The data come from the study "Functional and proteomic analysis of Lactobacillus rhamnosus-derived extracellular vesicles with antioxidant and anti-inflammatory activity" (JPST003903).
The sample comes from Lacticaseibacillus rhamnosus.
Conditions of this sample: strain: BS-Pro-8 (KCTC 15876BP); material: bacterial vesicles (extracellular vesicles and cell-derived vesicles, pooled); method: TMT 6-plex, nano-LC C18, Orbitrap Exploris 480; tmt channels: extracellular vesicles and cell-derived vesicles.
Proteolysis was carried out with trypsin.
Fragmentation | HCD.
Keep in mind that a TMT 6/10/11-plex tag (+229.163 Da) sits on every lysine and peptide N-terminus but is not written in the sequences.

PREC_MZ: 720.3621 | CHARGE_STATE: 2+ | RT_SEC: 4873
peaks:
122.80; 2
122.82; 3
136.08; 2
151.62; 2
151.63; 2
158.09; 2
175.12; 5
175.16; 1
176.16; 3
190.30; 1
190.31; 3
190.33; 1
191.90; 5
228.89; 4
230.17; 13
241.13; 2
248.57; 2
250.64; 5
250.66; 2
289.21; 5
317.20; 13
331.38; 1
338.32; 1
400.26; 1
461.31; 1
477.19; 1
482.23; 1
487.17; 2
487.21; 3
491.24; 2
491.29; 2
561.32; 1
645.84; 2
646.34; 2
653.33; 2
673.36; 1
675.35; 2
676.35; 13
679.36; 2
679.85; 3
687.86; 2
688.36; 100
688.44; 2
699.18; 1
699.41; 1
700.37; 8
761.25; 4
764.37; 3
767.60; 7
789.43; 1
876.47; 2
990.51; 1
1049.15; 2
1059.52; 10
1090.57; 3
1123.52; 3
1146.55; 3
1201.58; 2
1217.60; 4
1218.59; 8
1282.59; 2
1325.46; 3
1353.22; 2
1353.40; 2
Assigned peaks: 158.09 y1-NH3; 175.12 y1; 230.17 whole tag; 289.21 a1; 317.20 b1; 561.32 b3; 676.35 b4; 688.36 p-CH4SO^2; 700.37 y7-CH4SO; 764.37 y7; 789.43 b5; 876.47 b6; 990.51 b8; 1059.52 y10-CH4SO; 1123.52 y10
ID: SPFDLSGGQM[Oxidation]R
Confidence: very strong, 99%
Modifications: oxidation on M10
Formula: C58[13C]4H99N16[15N]O20S
Mass error: +1.3 ppm
Matched intensity: 60%
Backbone bonds with an ion: 7 of 10
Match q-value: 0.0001
Taxon: Lacticaseibacillus rhamnosus
Residues whose order the peaks leave open: P2-F3, Q9-M10